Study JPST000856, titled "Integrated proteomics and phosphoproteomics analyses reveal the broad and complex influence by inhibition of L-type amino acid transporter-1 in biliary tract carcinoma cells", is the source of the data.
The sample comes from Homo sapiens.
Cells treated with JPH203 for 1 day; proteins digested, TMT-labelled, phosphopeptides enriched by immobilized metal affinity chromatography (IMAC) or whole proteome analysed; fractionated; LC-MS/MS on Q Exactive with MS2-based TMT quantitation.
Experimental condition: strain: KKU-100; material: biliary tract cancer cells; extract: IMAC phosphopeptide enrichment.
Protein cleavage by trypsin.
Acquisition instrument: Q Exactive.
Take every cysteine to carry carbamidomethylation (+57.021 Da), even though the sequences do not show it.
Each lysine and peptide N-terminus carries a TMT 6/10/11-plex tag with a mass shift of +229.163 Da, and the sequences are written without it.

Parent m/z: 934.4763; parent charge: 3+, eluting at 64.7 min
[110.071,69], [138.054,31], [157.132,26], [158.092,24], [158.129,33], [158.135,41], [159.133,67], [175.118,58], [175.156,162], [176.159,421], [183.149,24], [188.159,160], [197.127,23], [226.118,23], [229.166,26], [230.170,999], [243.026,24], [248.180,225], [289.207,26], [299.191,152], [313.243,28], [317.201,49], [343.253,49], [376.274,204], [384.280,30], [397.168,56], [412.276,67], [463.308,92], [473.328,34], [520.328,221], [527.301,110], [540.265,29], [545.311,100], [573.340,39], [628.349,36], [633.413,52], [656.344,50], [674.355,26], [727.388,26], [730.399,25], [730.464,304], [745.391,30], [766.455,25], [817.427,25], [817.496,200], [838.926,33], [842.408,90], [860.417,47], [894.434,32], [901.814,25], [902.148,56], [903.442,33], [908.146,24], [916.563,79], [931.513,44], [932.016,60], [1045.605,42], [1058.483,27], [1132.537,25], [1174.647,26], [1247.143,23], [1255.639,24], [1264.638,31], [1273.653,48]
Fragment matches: 230.170 -> whole tag; 289.207 -> a1; 317.201 -> b1; 376.274 -> y1; 412.276 -> b2-H2O; 463.308 -> y2; 520.328 -> y3; 527.301 -> b3-H2O; 545.311 -> b3; 633.413 -> y4; 656.344 -> b4-H2O; 674.355 -> b4; 730.464 -> y5; 745.391 -> b5; 766.455 -> y10++; 817.496 -> y6; 842.408 -> b6-H2O; 860.417 -> b6; 894.434 -> b12-H3PO4++; 901.814 -> precursor-H3PO4+++; 902.148 -> precursor-H3PO4+++ isotope; 916.563 -> y7; 1045.605 -> y8; 1058.483 -> b8-H3PO4; 1132.537 -> b16-H2O++; 1174.647 -> y9
Proposed peptide: SLDEADS[+79.9663]ENKEEVSPLGSK [more likely than not, 75%]; S[+79.9663]LDEADSENKEEVSPLGSK [less likely, 20%]